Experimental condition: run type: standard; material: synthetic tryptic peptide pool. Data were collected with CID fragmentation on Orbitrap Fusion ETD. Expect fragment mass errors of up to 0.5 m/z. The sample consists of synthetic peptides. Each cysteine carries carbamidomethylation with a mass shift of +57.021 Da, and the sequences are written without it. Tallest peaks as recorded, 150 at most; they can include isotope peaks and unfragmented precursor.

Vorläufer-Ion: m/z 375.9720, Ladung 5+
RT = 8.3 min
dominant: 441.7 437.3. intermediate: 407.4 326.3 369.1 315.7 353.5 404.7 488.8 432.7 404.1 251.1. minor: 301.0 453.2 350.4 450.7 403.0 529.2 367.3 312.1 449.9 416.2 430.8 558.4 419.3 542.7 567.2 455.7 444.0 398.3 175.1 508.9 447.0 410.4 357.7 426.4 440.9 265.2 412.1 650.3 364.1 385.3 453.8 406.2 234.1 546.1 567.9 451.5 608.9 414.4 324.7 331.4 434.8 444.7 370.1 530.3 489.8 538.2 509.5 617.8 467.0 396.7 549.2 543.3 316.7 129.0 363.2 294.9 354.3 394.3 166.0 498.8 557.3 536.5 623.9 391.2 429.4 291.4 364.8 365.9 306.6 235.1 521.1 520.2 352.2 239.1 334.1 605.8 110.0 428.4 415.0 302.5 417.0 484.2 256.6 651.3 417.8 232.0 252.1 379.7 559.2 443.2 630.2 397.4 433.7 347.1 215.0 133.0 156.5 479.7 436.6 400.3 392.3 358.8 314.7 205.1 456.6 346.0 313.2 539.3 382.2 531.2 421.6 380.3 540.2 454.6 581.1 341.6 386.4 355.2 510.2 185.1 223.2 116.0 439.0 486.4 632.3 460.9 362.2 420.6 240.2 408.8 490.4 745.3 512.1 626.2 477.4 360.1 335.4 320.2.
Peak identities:
175.1  y1
312.1  y2
369.1  y3
529.2  y4
315.7  y5++
488.8  y8++
326.3  y8+++
251.1  b2
441.7  b8-H2O++
370.1  y3 M+1
530.3  y4 M+1
Peptide candidates:
  IHTGEKPHACDTCGHR (near certain, 99%)
Modifications: only the fixed ones
Formula: C75H118N28O25S2
Calculated mass: 1874.8264 Da
Mass error: -1.5 ppm
Intensity explained: 36%
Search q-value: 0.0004